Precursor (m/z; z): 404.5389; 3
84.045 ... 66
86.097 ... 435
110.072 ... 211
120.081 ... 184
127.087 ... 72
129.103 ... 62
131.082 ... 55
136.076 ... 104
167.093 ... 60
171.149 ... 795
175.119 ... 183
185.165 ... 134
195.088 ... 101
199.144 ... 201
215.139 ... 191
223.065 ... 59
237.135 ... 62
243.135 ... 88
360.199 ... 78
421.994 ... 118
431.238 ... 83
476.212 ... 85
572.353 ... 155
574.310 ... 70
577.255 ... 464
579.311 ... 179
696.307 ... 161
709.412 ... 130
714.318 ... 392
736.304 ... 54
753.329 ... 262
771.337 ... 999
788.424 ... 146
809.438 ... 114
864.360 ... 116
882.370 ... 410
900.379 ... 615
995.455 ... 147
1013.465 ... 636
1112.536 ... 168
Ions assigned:
y1 +R 175.119
y3 +DE[+57.0215] 476.212
y4 +T 577.255
y5 +H 714.318
y6 +G 771.337
y7 +E 900.379
y8 +L 1013.465
y9 +V 1112.536
b2 +VV 199.144
y5-H2O 696.307
y6-H2O 753.329
y7-H2O 882.370
y8-H2O 995.455
a2 171.149
int(GH-CO) 167.093
int(GH) 195.088
int(LE-CO) 215.139
int(LE) 243.135
imm. E-H2O 84.045
imm. L/I 86.097
imm. H 110.072
Match: VVLEGHTDE[+57.0215]R (confidence 40%); alternatively VVLEGHTD[+57.0215]ER (confidence 35%); alternatively anything else (confidence 25%)
Localization is not certain.

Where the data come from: In terms of species, the sample is from Pseudomonas aeruginosa BWHPSA046. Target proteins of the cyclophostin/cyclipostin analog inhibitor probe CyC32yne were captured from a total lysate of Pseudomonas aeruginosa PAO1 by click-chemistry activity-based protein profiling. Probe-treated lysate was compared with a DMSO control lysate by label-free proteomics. Recorded for this sample: strain: PAO1; material: total cell lysate; extract: streptavidin enrichment of desthiobiotin-clicked proteins. Protein cleavage by trypsin. Mass spectrometer used: Q Exactive Plus. The software merged each recognised isotope cluster into one peak at charge 1.